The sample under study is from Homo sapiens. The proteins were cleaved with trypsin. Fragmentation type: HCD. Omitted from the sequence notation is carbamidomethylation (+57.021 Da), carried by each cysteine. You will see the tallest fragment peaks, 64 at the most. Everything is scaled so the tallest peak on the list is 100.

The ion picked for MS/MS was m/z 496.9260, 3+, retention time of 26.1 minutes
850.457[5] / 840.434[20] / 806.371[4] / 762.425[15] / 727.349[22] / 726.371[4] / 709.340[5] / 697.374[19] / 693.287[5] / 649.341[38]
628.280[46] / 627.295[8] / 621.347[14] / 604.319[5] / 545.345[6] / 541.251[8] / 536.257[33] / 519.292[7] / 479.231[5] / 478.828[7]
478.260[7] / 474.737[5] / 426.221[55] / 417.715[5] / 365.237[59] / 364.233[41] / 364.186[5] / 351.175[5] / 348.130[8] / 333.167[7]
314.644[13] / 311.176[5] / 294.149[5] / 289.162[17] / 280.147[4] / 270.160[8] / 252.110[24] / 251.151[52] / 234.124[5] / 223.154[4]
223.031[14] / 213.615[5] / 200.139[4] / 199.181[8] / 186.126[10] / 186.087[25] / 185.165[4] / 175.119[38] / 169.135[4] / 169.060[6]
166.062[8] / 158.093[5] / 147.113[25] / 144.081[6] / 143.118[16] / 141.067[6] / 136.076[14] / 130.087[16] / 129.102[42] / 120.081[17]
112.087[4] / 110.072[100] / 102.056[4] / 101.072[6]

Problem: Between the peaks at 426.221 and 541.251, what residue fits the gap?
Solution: Between the peaks lies a gap of 115.030, matching asparagine (N) with deamidation, for which the residue mass is 115.027.

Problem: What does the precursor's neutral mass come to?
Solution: Evaluating 3 × (m/z − 1.00728) gives 1487.756 Da.

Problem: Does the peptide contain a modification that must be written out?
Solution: Yes, list deamidation on N10.

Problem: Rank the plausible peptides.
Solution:
- HNVQGIIVSN(+0.98)HGGR, 99%

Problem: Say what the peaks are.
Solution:
101.072 → imm Q
110.072 → imm H
112.087 → imm R-NH3
158.093 → y1-NH3
175.119 → y1
186.087 → internal QG
213.615 → y4++
252.110 → b2
289.162 → y3
314.644 → y6++
333.167 → b3-H2O
351.175 → b3
426.221 → y4
479.231 → b4
536.257 → b5
541.251 → y5
621.347 → a6
628.280 → y6
649.341 → b6
709.340 → y7-H2O
727.349 → y7
762.425 → b7
840.434 → y8

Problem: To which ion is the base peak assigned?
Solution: It is imm H at m/z 110.072: the immonium ion of histidine.

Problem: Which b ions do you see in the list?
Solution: b2, b3, b4, b5, b6 and b7.

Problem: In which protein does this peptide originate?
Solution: 2-Hydroxyacid oxidase 2 (HAO2, Q9NYQ3), residues 236 to 249.